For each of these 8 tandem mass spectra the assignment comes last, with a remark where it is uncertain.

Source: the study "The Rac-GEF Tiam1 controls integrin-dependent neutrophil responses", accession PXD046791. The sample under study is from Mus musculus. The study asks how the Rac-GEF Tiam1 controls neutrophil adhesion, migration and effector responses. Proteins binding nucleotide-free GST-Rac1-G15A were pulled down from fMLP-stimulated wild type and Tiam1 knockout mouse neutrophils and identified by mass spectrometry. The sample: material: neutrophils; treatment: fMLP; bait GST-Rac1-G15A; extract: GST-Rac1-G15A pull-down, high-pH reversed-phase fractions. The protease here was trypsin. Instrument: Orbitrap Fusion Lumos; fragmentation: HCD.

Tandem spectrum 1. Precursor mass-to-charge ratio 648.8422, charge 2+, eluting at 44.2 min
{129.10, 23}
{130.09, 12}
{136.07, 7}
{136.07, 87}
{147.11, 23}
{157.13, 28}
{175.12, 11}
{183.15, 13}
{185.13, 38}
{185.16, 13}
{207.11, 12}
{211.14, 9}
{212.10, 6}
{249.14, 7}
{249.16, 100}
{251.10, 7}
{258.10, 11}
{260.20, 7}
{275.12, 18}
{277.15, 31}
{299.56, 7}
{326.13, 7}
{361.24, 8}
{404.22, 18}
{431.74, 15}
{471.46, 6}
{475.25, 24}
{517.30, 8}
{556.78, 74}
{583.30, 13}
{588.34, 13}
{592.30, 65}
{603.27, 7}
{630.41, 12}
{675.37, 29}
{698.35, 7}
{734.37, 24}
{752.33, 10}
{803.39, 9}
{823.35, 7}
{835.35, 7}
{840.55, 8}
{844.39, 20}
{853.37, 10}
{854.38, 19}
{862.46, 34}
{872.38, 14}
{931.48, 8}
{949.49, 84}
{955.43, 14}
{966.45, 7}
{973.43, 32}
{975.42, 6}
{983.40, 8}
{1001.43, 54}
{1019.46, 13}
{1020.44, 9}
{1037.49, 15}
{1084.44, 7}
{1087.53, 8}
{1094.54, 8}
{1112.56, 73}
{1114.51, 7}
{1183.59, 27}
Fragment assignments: 147.11 y1; 260.20 y2; 361.24 y3; 734.37 y6; 862.46 y7; 431.74 y7^2; 949.49 y8; 475.25 y8^2; 1112.56 y9; 556.78 y9^2; 1183.59 y10; 592.30 y10^2; 185.13 b2; 1037.49 b9; 129.10 y1-H2O; 130.09 y1-NH3; 931.48 y8-H2O; 1094.54 y9-H2O; 583.30 y10-H2O^2; 157.13 a2; 251.10 int YS; 136.07 imm Y
Proposed sequence: IAYSKD[-18.0106]FETLK
Conf.: 55%
Other candidates: IAYSKDFE[-18.0106]TLK (prob. 30%)
Localization is not certain.
Species: Schistosoma japonicum | Precursor neutral mass: 1295.670 Da

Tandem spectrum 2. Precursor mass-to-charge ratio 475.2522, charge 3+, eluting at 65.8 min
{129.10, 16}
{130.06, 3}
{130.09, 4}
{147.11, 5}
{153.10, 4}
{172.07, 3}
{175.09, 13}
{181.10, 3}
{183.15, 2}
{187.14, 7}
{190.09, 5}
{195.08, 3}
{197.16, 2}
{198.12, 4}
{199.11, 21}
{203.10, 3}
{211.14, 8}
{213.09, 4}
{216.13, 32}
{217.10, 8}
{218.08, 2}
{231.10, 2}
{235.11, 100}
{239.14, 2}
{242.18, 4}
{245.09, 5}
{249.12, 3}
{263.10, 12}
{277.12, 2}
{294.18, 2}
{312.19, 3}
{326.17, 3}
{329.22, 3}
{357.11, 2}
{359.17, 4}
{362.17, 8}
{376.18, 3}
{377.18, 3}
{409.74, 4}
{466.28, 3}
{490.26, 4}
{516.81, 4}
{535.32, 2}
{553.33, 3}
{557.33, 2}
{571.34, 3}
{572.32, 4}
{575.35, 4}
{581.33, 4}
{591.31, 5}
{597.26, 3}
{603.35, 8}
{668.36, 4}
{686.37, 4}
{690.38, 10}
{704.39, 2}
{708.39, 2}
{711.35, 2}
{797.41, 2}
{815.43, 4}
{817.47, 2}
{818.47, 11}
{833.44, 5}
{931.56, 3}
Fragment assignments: 147.11 y1; 216.13 y2; 329.22 y3; 591.31 y5; 690.38 y6; 818.47 y7; 409.74 y7^2; 931.56 y8; 466.28 y8^2; 516.81 y9^2; 581.33 y10^2; 263.10 b2; 833.44 b7; 129.10 y1-H2O; 130.09 y1-NH3; 198.12 y2-H2O; 199.11 y2-NH3; 312.19 y3-NH3; 572.32 y10-H2O^2; 245.09 b2-H2O; 815.43 b7-H2O; 235.11 a2; 203.10 int ET-CO; 213.09 int ET-H2O; 231.10 int ET; 242.18 int LK; 249.12 int FE-CO; 277.12 int FE; 362.17 int VDF; 376.18 int DFL; 490.26 int KVDF
Proposed sequence: DFETLKVDFLS[-18.0106]K
Conf.: 90%
Modified residues: dehydration on S11 | Calculated monoisotopic mass: 1422.7395 Da | Error: -3.3 ppm | Matched intensity: 70% | Bond coverage: 9 of 11 | Species: Schistosoma japonicum | Precursor neutral mass: 1422.735 Da | Order taken from the database: D1-F2, D8-F9

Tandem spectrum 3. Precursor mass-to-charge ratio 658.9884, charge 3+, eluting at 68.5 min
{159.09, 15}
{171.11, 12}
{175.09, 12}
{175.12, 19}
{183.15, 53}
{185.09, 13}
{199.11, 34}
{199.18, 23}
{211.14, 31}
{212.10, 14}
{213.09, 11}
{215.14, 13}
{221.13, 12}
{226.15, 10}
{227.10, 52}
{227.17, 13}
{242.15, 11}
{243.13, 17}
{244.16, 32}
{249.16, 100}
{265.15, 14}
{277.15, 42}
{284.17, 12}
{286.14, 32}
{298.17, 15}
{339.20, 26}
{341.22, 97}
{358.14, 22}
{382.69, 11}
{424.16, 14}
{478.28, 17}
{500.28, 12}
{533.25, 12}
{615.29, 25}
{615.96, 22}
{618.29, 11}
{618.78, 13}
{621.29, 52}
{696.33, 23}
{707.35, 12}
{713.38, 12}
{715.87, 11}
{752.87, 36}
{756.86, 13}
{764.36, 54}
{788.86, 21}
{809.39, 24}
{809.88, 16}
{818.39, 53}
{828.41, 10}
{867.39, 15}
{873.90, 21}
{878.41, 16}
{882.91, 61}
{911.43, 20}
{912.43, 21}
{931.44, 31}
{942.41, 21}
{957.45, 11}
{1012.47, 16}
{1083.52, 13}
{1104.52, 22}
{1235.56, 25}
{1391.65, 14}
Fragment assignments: 284.17 y2; 713.38 y5; 828.41 y6; 957.45 y7; 1104.52 y8; 1235.56 y9; 618.29 y9^2; 1391.65 y10; 696.33 y10^2; 752.87 y11^2; 818.39 y12^2; 882.91 y13^2; 931.44 y14^2; 621.29 y14^3; 211.14 b2; 809.39 y12-H2O^2; 809.88 y12-NH3^2; 873.90 y13-H2O^2; 183.15 a2; 358.14 int PEM; 618.78 y9^2 isotope
Proposed sequence: LPEMLK[+27.9949]MFEDRLC[+57.0215]HK
Conf.: 90%
Modified residues: formylation on K6 and carbamidomethylation on C13 | Calculated monoisotopic mass: 1973.9525 Da | Error: -4.6 ppm | Matched intensity: 36% | Bond coverage: 11 of 14 | Species: Schistosoma japonicum | Precursor neutral mass: 1973.943 Da | Order taken from the database: R11-C13, H14-K15

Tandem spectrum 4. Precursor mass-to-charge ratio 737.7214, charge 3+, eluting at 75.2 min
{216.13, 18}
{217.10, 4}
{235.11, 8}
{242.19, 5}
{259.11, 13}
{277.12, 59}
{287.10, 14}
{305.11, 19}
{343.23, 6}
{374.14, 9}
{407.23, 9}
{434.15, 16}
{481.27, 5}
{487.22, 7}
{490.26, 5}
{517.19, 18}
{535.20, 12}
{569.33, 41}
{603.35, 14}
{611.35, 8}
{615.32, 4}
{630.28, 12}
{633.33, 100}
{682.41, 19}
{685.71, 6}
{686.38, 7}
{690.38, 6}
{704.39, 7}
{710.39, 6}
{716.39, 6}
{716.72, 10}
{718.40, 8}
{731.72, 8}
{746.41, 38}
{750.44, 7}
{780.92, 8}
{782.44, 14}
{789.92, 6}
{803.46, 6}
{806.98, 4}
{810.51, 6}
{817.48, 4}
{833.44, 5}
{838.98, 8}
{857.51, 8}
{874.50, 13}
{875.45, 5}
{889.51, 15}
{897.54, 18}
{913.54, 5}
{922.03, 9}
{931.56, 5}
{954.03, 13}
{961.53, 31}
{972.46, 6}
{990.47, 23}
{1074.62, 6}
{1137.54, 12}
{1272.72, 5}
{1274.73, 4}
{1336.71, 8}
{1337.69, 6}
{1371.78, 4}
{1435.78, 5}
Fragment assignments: 407.23 y3; 633.33 y5; 746.41 y6; 874.50 y7; 961.53 y8; 481.27 y8^2; 1074.62 y9; 611.35 y10^2; 1336.71 y11; 1435.78 y12; 718.40 y12^2; 782.44 y13^2; 838.98 y14^2; 889.51 y15^2; 954.03 y16^2; 305.11 b2; 434.15 b3; 535.20 b4; 875.45 b7; 990.47 b8; 1137.54 b9; 789.92 b13^2; 242.19 y2-H2O; 343.23 y3-CH4SO; 569.33 y5-CH4SO; 615.32 y5-H2O; 682.41 y6-CH4SO; 810.51 y7-CH4SO; 897.54 y8-CH4SO; 1272.72 y11-CH4SO; 1371.78 y12-CH4SO; 750.44 y13-CH4SO^2; 806.98 y14-CH4SO^2; 857.51 y15-CH4SO^2; 922.03 y16-CH4SO^2; 287.10 b2-H2O; 517.19 b4-H2O; 630.28 b5-H2O; 972.46 b8-H2O; 780.92 b13-H2O^2; 277.12 a2; 716.39 parent-CH4SO^3; 731.72 parent-H2O^3; 216.13 int SK; 374.14 int PEM[+15.9949]; 487.22 int LPEM[+15.9949]; 490.26 int KVDF; 716.72 parent-CH4SO^3 isotope
Proposed sequence: [+42.0106]-DFETLKVDFLSKLPEM[+15.9949]LK
Conf.: 85%
Modified residues: acetylation on the N-terminus and oxidation on M16 | Calculated monoisotopic mass: 2210.1545 Da | Error: -5.5 ppm | Matched intensity: 87% | Bond coverage: 13 of 17 | Species: Schistosoma japonicum | Precursor neutral mass: 2210.142 Da | Order taken from the database: D1-F2, P14-E15, M16-K18

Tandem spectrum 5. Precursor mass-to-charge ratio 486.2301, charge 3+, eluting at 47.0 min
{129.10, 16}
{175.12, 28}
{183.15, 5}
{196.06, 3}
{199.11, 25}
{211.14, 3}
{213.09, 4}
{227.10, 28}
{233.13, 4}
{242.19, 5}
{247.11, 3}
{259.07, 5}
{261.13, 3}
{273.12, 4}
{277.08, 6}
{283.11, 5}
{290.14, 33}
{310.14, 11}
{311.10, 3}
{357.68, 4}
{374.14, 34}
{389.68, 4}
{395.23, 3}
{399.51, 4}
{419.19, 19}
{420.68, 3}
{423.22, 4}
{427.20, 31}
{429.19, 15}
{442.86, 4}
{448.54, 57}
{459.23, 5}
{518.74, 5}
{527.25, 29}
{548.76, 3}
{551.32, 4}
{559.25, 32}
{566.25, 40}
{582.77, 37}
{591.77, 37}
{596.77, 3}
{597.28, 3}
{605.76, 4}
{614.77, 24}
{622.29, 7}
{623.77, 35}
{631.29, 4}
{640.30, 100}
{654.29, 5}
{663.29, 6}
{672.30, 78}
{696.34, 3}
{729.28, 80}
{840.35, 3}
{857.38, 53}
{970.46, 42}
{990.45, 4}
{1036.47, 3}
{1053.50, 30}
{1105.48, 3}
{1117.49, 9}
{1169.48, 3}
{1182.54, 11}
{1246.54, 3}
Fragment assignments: 175.12 y1; 290.14 y2; 419.19 y3; 566.25 y4; 729.28 y5; 857.38 y6; 429.19 y6^2; 970.46 y7; 1117.49 y8; 559.25 y8^2; 1246.54 y9; 623.77 y9^2; 672.30 y10^2; 448.54 y10^3; 211.14 b2; 273.12 y2-NH3; 840.35 y6-NH3; 420.68 y6-NH3^2; 1053.50 y8-CH4SO; 527.25 y8-CH4SO^2; 1182.54 y9-CH4SO; 591.77 y9-CH4SO^2; 614.77 y9-H2O^2; 640.30 y10-CH4SO^2; 663.29 y10-H2O^2; 423.22 b4-CH4SO; 183.15 a2; 199.11 int PE-CO; 227.10 int PE; 233.13 int M[+15.9949]L-CO; 242.19 int LK; 259.07 int EM[+15.9949]-H2O; 261.13 int M[+15.9949]L; 277.08 int EM[+15.9949]; 283.11 int M[+31.9898]F-CO; 311.10 int M[+31.9898]F; 374.14 int PEM[+15.9949]
Proposed sequence: LPEM[+15.9949]LKM[+31.9898]FEDR
Conf.: 90%
Modified residues: oxidation on M4 and dioxidation on M7 | Calculated monoisotopic mass: 1455.6738 Da | Error: -3.6 ppm | Matched intensity: 83% | Bond coverage: 10 of 10 | Species: Schistosoma japonicum | Precursor neutral mass: 1455.668 Da | Order taken from the database: none

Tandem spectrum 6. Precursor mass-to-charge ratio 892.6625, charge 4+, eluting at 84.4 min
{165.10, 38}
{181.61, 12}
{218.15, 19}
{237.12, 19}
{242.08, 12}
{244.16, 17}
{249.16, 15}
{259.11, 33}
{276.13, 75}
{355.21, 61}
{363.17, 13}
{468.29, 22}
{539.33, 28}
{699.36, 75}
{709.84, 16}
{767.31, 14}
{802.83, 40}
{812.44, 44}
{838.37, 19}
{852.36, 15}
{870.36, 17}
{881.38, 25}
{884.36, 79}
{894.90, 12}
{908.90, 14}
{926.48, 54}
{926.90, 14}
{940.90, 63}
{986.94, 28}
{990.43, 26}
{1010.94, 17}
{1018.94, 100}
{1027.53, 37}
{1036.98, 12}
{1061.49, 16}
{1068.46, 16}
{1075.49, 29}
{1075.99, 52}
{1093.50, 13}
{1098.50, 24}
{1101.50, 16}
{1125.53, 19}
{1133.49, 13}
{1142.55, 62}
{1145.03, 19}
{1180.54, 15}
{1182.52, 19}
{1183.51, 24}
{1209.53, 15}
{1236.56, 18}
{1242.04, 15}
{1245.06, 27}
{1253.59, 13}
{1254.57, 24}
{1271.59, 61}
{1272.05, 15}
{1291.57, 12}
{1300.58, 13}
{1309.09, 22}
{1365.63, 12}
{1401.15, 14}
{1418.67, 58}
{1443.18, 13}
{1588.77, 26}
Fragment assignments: 218.15 y2; 355.21 y3; 468.29 y4; 539.33 y5; 699.36 y6; 812.44 y7; 926.48 y8; 1027.53 y9; 1142.55 y10; 1271.59 y11; 1418.67 y12; 709.84 y12^2; 1588.77 y14; 1145.03 y20^2; 1180.54 y21^2; 1245.06 y22^2; 1309.09 y23^2; 1365.63 y24^2; 1401.15 y25^2; 276.13 b2; 363.17 b3; 838.37 b8; 1125.53 y10-NH3; 1253.59 y11-H2O; 1254.57 y11-NH3; 1236.56 y22-NH3^2; 1300.58 y23-NH3^2; 259.11 b2-NH3
Proposed sequence: FQSSAVM[+15.9949]ALQEASEAYLVGLFEDTNLC[+57.0215]AIHAK with a calcium ion in place of two protons (+37.947 Da); the site is not settled
Conf.: 90%
Precursor neutral mass: 3566.621 Da

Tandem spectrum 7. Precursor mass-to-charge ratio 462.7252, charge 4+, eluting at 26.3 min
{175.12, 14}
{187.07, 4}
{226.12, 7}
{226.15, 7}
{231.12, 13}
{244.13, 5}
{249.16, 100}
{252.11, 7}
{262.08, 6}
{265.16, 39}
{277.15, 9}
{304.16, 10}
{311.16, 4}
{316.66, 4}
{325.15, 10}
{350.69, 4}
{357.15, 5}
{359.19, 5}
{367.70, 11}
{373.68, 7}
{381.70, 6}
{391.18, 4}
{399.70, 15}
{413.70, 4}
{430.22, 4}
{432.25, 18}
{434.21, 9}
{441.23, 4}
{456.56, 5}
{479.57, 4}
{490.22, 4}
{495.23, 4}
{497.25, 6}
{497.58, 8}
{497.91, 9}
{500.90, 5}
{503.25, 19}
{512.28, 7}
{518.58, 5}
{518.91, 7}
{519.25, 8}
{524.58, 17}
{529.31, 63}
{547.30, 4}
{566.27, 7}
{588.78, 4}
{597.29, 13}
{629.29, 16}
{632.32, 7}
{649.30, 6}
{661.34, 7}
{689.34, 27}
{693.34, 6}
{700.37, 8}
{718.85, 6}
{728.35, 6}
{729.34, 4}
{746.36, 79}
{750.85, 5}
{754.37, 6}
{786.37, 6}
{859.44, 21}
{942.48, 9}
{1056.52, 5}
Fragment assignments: 175.12 y1; 304.16 y2; 432.25 y3; 529.31 y4; 265.16 y4^2; 632.32 y5; 316.66 y5^2; 689.34 y6; 746.36 y7; 373.68 y7^2; 859.44 y8; 430.22 y8^2; 629.29 y11^2; 693.34 y12^2; 750.85 y13^2; 500.90 y13^3; 786.37 y14^2; 524.58 y14^3; 277.15 b2; 512.28 y4-NH3; 728.35 y7-H2O; 729.34 y7-NH3; 942.48 y9-CH4SO; 1056.52 y10-CH4SO; 597.29 y11-CH4SO^2; 661.34 y12-CH4SO^2; 718.85 y13-CH4SO^2; 754.37 y14-CH4SO^2; 249.16 a2; 187.07 int AD; 226.15 int PK; 244.13 int DK; 252.11 int HN; 262.08 int NM[+15.9949]; 495.23 int DKHN
Proposed sequence: YIADKHNM[+15.9949]LGGCPKER
Conf.: 90%
Other candidates: YIADKH[+15.9949]NMLGGCPKER (prob. 10%)
Localization is not certain.
Modified residues: oxidation on M8 | Calculated monoisotopic mass: 1846.8818 Da | Error: -5.5 ppm | Matched intensity: 73% | Bond coverage: 12 of 15 | Species: Schistosoma japonicum | Precursor neutral mass: 1846.872 Da | Order taken from the database: Y1-I2, H6-M8

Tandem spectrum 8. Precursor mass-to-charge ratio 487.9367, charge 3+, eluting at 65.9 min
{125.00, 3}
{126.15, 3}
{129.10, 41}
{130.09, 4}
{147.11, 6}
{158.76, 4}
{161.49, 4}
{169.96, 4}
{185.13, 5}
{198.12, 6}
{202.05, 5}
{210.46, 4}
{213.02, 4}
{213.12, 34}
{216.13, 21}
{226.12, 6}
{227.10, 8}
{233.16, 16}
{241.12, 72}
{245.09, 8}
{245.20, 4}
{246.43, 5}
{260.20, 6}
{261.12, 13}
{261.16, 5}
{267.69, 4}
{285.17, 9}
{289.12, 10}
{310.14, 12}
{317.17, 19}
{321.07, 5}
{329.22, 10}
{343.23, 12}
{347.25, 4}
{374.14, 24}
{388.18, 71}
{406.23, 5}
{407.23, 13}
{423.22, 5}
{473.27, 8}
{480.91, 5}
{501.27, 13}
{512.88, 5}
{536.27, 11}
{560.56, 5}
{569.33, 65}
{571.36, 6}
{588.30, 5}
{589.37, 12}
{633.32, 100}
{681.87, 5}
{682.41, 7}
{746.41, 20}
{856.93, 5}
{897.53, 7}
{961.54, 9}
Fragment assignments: 147.11 y1; 260.20 y2; 407.23 y3; 536.27 y4; 633.32 y5; 317.17 y5^2; 746.41 y6; 961.54 y8; 241.12 b2; 388.18 b3; 501.27 b4; 588.30 b5; 129.10 y1-H2O; 130.09 y1-NH3; 343.23 y3-CH4SO; 569.33 y5-CH4SO; 285.17 y5-CH4SO^2; 682.41 y6-CH4SO; 897.53 y8-CH4SO; 406.23 b7-H2O^2; 213.12 a2; 473.27 a4; 198.12 int SK-H2O; 216.13 int SK; 227.10 int PE; 233.16 int FL-CO; 261.16 int FL; 329.22 int LSK; 374.14 int PEM[+15.9949]
Proposed sequence: [+26.0157]-VDFLSKLPEM[+15.9949]LK
Conf.: 85%
Modified residues: an acetaldehyde adduct on the N-terminus and oxidation on M10 | Calculated monoisotopic mass: 1460.7949 Da | Error: -4.5 ppm | Matched intensity: 80% | Bond coverage: 10 of 11 | Species: Schistosoma japonicum | Precursor neutral mass: 1460.788 Da | Order taken from the database: V1-D2